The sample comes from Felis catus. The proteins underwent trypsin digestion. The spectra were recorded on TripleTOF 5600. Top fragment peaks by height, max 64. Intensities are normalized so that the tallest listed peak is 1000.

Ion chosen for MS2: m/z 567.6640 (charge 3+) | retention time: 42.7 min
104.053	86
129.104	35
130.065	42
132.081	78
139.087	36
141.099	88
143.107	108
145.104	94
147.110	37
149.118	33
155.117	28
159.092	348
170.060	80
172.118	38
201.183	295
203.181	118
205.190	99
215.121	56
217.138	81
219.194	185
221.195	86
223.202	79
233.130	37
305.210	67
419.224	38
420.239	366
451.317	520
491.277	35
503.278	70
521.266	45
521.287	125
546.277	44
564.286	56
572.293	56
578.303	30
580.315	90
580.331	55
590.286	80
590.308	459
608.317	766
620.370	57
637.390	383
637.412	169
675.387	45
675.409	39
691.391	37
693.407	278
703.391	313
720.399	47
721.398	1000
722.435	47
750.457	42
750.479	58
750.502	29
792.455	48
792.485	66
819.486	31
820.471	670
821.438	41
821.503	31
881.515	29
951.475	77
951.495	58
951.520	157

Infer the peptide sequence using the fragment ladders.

The neutral mass calculated from the precursor m/z 567.6640 and charge 3+ is 1699.970 Da.

y series | from C-terminus | start H2O + H+ (19.018):
y1 451.317: +432.299 = K(+304.21)
y2 637.390: +186.073 = W
y3 750.479: +113.089 = L/I
y4 881.515: +131.036 = M
Final y -> MH+: 819.46 = an unresolved gap

The b series is read from the N-terminus and starts from a proton (1.007):
b1 420.239: +419.232 = D with the terminal +304.21
b2 521.287: +101.048 = T
b3 608.317: +87.030 = S
b4 721.398: +113.081 = L/I
b5 820.471: +99.073 = V
b6 951.520: +131.049 = M
Delta (MH+ - H2O - last b): 731.45 = an unresolved gap

Record: peptide (itraq8)-DTSLVMLWK(itraq8), matched; mass 1699.979 Da, calculated. The ladders do not distinguish L from I.

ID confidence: very strong
Fragment annotation:
b4 721.40
b3 608.32
b5 820.47
y1 451.32
b3-18 590.31
y2 637.39
b1 420.24
imm. W 159.09
b4-18 703.39
a4 693.41
b6 951.52
b2 521.29
imm. M 104.05
b2-18 503.28
cleaved tag 305.21
y3 750.48
y2-17 620.37
a3 580.33
y4 881.52